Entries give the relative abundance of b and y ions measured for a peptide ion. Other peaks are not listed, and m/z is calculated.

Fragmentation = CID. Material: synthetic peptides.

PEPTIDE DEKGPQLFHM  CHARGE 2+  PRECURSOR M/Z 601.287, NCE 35
245.077 -> 3 "b(2)"
264.127 -> 1 "b(5)++"
287.117 -> 20 "y(2)"
328.156 -> 1 "b(6)++"
338.168 -> 1 "y(5)++"
373.172 -> 5 "b(3)"
384.698 -> 1 "b(7)++"
386.694 -> 1 "y(6)++"
415.205 -> 1 "y(7)++"
430.193 -> 11 "b(4)"
434.186 -> 17 "y(3)"
458.232 -> 1 "b(8)++"
479.252 -> 71 "y(8)++"
526.762 -> 43 "b(9)++"
527.246 -> 21 "b(5)"
543.774 -> 92 "y(9)++"
547.270 -> 14 "y(4)"
655.305 -> 6 "b(6)"
675.328 -> 2 "y(5)"
768.389 -> 11 "b(7)"
772.381 -> 31 "y(6)"
829.403 -> 100 "y(7)"
915.457 -> 24 "b(8)"
957.497 -> 7 "y(8)"
1052.516 -> 3 "b(9)"
1086.540 -> 1 "y(9)"

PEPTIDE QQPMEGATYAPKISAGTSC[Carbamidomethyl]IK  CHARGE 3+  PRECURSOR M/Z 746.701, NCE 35
210.617 -> 1 "y(3)++"
254.133 -> 1 "y(4)++"
257.124 -> 8 "b(2)"
260.197 -> 1 "y(2)"
333.168 -> 1 "y(6)++"
354.177 -> 1 "b(3)"
420.228 -> 1 "y(3)"
507.260 -> 3 "y(4)"
532.792 -> 3 "y(10)++"
581.318 -> 24 "y(11)++"
608.307 -> 3 "y(5)"
614.260 -> 1 "b(5)"
616.837 -> 21 "y(12)++"
651.811 -> 2 "b(12)++"
665.329 -> 12 "y(6)"
671.282 -> 3 "b(6)"
698.369 -> 12 "y(13)++"
708.353 -> 3 "b(13)++"
736.366 -> 12 "y(7)"
742.319 -> 1 "b(7)"
784.411 -> 11 "y(15)++"
787.388 -> 1 "b(15)++"
812.922 -> 100 "y(16)++"
823.398 -> 16 "y(8)"
843.367 -> 1 "b(8)"
866.422 -> 1 "b(17)++"
877.443 -> 36 "y(17)++"
909.938 -> 2 "b(18)++"
936.482 -> 13 "y(9)"
942.963 -> 10 "y(18)++"
1046.495 -> 3 "b(20)++"
1064.577 -> 2 "y(10)"
1077.467 -> 1 "b(10)"
1161.630 -> 11 "y(11)"
1174.520 -> 1 "b(11)"
1232.667 -> 1 "y(12)"
1302.615 -> 1 "b(12)"
1395.730 -> 1 "y(13)"
1496.778 -> 1 "y(14)"
1567.815 -> 1 "y(15)"
1630.789 -> 1 "b(16)"

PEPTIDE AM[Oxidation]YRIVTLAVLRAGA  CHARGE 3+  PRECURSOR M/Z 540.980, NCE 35
218.114 -> 3 "y(3)"
219.080 -> 1 "b(2)"
244.153 -> 1 "y(5)++"
293.687 -> 4 "y(6)++"
326.168 -> 2 "b(5)++"
329.206 -> 3 "y(7)++"
374.215 -> 20 "y(4)"
375.702 -> 6 "b(6)++"
382.143 -> 2 "b(3)"
385.748 -> 4 "y(8)++"
426.226 -> 12 "b(7)++"
436.272 -> 4 "y(9)++"
482.768 -> 34 "b(8)++"
485.806 -> 3 "y(10)++"
487.299 -> 42 "y(5)"
518.286 -> 100 "b(9)++"
567.821 -> 41 "b(10)++"
586.367 -> 36 "y(6)"
620.398 -> 1 "y(12)++"
624.363 -> 21 "b(11)++"
651.328 -> 7 "b(5)"
657.404 -> 26 "y(7)"
701.930 -> 4 "y(13)++"
702.413 -> 35 "b(12)++"
737.932 -> 13 "b(13)++"
750.397 -> 5 "b(6)"
766.443 -> 23 "b(14)++"
770.488 -> 3 "y(8)"
775.448 -> 2 "y(14)++"
851.444 -> 6 "b(7)"
871.536 -> 3 "y(9)"
964.528 -> 3 "b(8)"
970.604 -> 1 "y(10)"
1035.566 -> 4 "b(9)"
1134.634 -> 1 "b(10)"
1247.718 -> 1 "b(11)"

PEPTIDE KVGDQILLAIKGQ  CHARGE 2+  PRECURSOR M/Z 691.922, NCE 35
204.098 -> 1 "y(2)"
228.171 -> 1 "b(2)"
285.192 -> 1 "b(3)"
315.203 -> 7 "y(6)++"
321.184 -> 1 "b(6)++"
332.193 -> 24 "y(3)"
377.727 -> 1 "b(7)++"
400.219 -> 14 "b(4)"
428.287 -> 5 "y(8)++"
434.269 -> 1 "b(8)++"
445.277 -> 11 "y(4)"
469.787 -> 4 "b(9)++"
492.316 -> 1 "y(9)++"
516.314 -> 18 "y(5)"
526.329 -> 4 "b(10)++"
528.278 -> 4 "b(5)"
578.340 -> 4 "y(11)++"
590.377 -> 4 "b(11)++"
618.887 -> 35 "b(12)++"
627.874 -> 9 "y(12)++"
629.398 -> 13 "y(6)"
641.362 -> 16 "b(6)"
742.482 -> 11 "y(7)"
754.446 -> 17 "b(7)"
855.566 -> 5 "y(8)"
867.530 -> 37 "b(8)"
938.567 -> 45 "b(9)"
983.625 -> 15 "y(9)"
1051.651 -> 100 "b(10)"
1098.652 -> 1 "y(10)"
1155.673 -> 10 "y(11)"
1179.746 -> 6 "b(11)"
1236.767 -> 6 "b(12)"
1254.742 -> 8 "y(12)"